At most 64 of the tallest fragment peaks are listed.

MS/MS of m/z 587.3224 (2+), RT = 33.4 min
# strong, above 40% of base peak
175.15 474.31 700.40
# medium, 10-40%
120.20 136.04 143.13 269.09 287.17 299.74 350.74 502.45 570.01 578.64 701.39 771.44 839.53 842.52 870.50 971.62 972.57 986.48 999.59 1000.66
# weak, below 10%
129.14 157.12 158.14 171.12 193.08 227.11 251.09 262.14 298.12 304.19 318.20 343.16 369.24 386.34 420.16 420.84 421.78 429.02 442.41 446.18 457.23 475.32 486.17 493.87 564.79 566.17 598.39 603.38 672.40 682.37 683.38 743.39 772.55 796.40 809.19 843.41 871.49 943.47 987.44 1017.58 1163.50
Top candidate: GLFRPEAVER
Certainty: 99%
Mods: none; Precursor error: +0.0 ppm; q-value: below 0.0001; Protein: asparagine synthase (glutamine-hydrolyzing) (MSMEI_2532, I7FBU9); Position in protein: 555-564; Taxon: Mycolicibacterium smegmatis; Neutral mass: 1172.630 Da; Order taken from the database: G1-L2, E6-A7
Fragment matches: {"120.20": "Imm-F", "143.13": "a2+", "157.12": "y1-H2O+", "158.14": "y1-NH3+", "171.12": "b2+", "175.15": "y1+", "287.17": "y2-NH3+", "304.19": "y2+", "318.20": "b3+", "350.74": "y6++ or b6++", "474.31": "y4+ or b4+", "502.45": "y8++", "578.64": "p-H2O++", "603.38": "y5+", "672.40": "a6+", "700.40": "y6+", "701.39": "y6+ iso1", "771.44": "b7+", "772.55": "b7+ iso1", "839.53": "y7-NH3+", "842.52": "a8+", "870.50": "b8+", "871.49": "b8+ iso1", "986.48": "y8-NH3+", "987.44": "y8-NH3+ iso1", "999.59": "b9+", "1000.66": "b9+ iso1"}

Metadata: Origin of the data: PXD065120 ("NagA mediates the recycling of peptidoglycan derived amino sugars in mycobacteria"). Sample origin: Mycolicibacterium smegmatis. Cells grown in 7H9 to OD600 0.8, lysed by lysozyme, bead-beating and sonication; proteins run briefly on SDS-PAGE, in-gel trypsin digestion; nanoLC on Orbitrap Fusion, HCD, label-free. Sample conditions: material: whole cells; medium: Middlebrook 7H9; time: mid-exponential phase (OD600 0.8); genotype: wild type. The proteins were cleaved with trypsin. The instrument in this experiment was Orbitrap Fusion. Low-resolution MS/MS; allow 0.5 m/z on fragment masses.